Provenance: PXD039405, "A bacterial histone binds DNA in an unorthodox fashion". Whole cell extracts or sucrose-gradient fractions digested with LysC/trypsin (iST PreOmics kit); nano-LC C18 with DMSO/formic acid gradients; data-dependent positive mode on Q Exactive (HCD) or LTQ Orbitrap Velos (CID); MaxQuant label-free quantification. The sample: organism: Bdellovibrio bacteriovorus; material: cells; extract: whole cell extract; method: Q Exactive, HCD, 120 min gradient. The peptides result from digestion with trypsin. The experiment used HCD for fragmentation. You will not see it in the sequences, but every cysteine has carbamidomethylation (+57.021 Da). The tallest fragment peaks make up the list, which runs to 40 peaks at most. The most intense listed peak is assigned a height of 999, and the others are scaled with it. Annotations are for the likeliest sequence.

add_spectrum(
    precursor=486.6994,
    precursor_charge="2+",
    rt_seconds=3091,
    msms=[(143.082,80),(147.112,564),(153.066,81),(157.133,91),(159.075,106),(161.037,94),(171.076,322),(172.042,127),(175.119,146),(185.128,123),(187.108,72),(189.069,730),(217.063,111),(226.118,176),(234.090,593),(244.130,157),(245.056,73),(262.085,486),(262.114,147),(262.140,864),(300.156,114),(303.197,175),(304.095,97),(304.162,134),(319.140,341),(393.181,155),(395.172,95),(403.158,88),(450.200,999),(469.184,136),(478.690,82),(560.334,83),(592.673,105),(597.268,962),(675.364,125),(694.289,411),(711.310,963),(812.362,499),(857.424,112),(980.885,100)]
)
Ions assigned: 147.112 -> y1, 262.140 -> y2, 393.181 -> y3, 450.200 -> y4, 597.268 -> y5, 711.310 -> y6, 812.362 -> y7, 262.085 -> b2, 244.130 -> y2-H2O, 694.289 -> y6-NH3, 234.090 -> a2, 189.069 -> int GM, 304.095 -> int GMD, 319.140 -> int NFG
Best candidate: CTNFGMDK
Match confidence: 0.99
Runners-up: -
Mods: only the fixed ones | Formula: C39H61N11O14S2 | Intensity explained: 72% | Measured neutral mass: 971.384 Da